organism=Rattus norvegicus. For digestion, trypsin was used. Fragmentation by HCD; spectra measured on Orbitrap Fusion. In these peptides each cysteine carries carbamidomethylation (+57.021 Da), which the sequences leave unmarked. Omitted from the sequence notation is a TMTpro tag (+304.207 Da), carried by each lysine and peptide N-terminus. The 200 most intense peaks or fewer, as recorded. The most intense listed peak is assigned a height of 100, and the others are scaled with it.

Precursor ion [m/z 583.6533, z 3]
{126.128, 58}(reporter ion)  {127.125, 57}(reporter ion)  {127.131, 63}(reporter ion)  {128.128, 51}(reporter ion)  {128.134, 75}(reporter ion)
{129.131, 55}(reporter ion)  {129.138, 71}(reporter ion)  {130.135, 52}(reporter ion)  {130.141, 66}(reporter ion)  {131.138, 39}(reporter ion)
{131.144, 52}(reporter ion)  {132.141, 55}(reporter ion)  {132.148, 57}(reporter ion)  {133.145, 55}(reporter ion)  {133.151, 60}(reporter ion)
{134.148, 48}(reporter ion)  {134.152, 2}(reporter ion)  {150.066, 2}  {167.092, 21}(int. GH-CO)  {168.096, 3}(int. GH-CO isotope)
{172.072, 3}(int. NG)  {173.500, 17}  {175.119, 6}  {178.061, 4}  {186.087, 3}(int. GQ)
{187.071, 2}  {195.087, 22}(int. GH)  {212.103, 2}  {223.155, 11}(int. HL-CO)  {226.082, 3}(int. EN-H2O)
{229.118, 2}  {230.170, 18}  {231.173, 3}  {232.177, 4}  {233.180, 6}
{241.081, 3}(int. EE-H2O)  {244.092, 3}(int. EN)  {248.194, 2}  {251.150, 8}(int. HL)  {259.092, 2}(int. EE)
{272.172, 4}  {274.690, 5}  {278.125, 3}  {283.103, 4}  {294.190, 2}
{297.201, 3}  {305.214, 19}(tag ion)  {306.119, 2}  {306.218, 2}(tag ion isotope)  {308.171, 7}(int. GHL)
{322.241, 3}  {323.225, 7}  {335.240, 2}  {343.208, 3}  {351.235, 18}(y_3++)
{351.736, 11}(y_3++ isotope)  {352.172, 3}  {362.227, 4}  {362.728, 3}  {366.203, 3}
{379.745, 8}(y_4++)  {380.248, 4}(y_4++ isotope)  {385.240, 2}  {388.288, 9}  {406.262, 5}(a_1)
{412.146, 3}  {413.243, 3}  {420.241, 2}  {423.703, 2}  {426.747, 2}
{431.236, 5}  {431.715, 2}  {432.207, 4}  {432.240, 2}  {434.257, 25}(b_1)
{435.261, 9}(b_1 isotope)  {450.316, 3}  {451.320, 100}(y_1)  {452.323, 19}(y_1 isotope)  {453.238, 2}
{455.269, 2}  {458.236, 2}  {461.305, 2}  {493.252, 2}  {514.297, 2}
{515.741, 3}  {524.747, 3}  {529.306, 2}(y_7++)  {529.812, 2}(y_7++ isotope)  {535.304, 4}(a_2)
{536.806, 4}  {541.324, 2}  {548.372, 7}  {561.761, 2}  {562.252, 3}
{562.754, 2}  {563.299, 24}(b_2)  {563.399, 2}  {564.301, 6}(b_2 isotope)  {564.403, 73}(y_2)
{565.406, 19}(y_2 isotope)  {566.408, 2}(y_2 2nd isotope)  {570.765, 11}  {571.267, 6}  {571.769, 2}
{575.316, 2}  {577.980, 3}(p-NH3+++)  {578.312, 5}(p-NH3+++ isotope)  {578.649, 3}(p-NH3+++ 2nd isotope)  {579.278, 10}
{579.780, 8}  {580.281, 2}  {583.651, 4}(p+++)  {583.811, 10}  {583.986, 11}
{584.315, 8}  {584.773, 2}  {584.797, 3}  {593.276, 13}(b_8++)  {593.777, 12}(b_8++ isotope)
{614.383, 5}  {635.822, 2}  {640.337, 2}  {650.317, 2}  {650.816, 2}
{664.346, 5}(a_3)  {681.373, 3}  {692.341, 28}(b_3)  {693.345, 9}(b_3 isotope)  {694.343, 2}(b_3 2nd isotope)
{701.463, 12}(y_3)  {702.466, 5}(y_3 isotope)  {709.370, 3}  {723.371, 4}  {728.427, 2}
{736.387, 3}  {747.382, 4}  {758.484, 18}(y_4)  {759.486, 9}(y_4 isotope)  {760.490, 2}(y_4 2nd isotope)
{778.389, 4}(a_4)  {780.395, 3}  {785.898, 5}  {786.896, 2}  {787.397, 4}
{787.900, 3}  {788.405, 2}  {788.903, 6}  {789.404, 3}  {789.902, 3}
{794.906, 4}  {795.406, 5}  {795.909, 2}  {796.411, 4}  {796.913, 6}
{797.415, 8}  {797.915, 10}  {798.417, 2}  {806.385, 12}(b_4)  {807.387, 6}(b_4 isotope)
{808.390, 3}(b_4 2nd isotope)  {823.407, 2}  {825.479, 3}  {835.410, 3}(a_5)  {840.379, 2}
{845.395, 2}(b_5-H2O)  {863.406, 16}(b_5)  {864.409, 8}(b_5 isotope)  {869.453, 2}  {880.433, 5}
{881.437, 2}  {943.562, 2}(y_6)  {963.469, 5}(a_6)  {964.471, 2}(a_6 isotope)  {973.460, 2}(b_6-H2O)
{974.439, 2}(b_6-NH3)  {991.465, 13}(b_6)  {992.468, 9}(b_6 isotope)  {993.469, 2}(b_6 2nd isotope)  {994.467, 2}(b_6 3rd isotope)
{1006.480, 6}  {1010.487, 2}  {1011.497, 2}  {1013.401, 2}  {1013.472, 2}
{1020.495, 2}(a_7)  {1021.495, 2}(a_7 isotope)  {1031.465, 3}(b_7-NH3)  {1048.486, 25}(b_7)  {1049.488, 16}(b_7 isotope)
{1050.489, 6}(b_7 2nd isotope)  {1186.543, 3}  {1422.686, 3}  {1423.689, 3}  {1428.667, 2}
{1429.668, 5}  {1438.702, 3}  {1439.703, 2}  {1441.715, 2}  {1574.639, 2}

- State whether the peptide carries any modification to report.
  None to report.

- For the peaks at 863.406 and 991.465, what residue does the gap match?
  The spacing of 128.059 matches glutamine (Q), whose residue mass is 128.059.

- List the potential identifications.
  {"EEENGQGHLK": "99%"}

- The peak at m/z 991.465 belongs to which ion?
  The ion observed at m/z 991.465 is b_6. It represents the first 6 residues (EEENGQ), charge 1+.

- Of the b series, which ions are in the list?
  b1, b2, b3, b4, b5, b6, b7 and b8.

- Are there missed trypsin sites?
  It has none.

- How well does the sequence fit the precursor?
  Error +1.7 ppm vs. calculated m/z 583.6523.